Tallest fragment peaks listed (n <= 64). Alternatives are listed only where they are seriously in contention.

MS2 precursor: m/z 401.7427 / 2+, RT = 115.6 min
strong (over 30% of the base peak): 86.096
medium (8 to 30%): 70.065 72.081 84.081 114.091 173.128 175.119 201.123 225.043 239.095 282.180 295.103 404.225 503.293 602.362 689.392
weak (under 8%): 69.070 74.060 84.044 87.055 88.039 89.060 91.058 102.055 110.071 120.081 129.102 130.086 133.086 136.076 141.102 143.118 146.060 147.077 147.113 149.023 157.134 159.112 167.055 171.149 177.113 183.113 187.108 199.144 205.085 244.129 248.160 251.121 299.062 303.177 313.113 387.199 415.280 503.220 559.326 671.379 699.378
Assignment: ISVVTQR - 99%
Monoisotopic mass: 801.4709 Da | Error: -0.0 ppm | Backbone bonds with an ion: 6 of 6 | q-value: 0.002 | Precursor neutral mass: 801.471 Da | Order not shown by the fragments: none
Annotation:
immonium V 72.08
immonium T 74.06
immonium Q-NH3 84.04
immonium L/I 86.10
SV-CO internal 159.11
VV-CO internal 171.15
a2 173.13
y1 175.12
b2-H2O 183.11
SV internal 187.11
VV internal 199.14
b2 201.12
b3-H2O 282.18
y2 303.18
y3-NH3 387.20
y3 404.23
y4 503.29
y5 602.36
y6-H2O 671.38
y6 689.39

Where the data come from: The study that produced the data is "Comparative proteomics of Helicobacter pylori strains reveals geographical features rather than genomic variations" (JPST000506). Sample conditions: organism: Helicobacter pylori. Digested with trypsin.